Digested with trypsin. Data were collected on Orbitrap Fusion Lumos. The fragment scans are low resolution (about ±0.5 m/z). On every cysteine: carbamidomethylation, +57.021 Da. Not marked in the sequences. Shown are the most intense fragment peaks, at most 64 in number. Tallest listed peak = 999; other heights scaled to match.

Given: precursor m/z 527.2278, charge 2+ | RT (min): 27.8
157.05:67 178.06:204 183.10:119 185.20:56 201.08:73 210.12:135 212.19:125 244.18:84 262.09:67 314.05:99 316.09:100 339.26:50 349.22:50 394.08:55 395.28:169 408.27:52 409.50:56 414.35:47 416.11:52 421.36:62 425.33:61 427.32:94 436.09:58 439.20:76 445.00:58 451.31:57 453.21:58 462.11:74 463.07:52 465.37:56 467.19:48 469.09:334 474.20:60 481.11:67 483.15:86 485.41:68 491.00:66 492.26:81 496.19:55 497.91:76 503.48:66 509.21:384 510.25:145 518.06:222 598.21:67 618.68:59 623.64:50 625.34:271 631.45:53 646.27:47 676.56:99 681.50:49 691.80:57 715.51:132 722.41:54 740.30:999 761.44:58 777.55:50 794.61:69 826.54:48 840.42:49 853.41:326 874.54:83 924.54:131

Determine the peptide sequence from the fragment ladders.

Charge 2+ and m/z 527.2278 put the neutral mass of the precursor at 1052.441 Da.

y ladder (C-terminus first), start = water + proton (19.018):
y 395.28: +376.26 = a stretch of undetermined residues
y 510.25: +114.97 = D
y 625.34: +115.09 = D
y 740.30: +114.96 = D
y 853.41: +113.11 = L/I
y 924.54: +71.13 = A
Step from the final y ion to the whole peptide (MH+): 128.91 = possibly E

Partial sequence: <128.91>ALDDD<376.26>. L = Leu or Ile.

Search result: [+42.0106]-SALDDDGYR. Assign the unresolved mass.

128.91: [+42.0106]-S, 129.043 by calculation
376.26: GYR, 376.186 by calculation
Peptide mass: 1052.441 Da (calculated).

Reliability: 99%
Annotation: 395.28 y3, 510.25 y4, 625.34 y5, 740.30 y6, 853.41 y7, 427.32 y7 2+, 924.54 y8, 201.08 b2, 492.26 y4-H2O, 722.41 y6-H2O, 183.10 b2-H2O, 518.06 precursor-H2O 2+